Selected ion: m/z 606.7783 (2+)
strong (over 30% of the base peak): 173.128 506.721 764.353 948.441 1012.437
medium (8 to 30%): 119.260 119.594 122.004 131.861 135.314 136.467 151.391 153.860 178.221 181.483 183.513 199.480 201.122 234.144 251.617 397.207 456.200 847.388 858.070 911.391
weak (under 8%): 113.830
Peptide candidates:
* SLTM(ox)ETHYSK, very strong, 99%
Mods: oxidation on M4
Elemental formula: C51H81N13O19S
Calculated monoisotopic mass: 1211.5492 Da
Matched intensity: 70%
Bonds covered: 5 of 9
Precursor neutral mass: 1211.542 Da
Annotation: 234.144 -> y_2, 397.207 -> y_3, 764.353 -> y_6, 911.391 -> y_7, 456.200 -> y_7²⁺, 1012.437 -> y_8, 506.721 -> y_8²⁺, 201.122 -> b_2, 847.388 -> y_7-CH4SO, 948.441 -> y_8-CH4SO, 173.128 -> a_2

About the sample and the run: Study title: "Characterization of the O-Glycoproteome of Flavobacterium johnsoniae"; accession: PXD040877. Taxon: Flavobacterium johnsoniae UW101. The peptides come from proteins digested with trypsin. Data were collected on Orbitrap Fusion Lumos.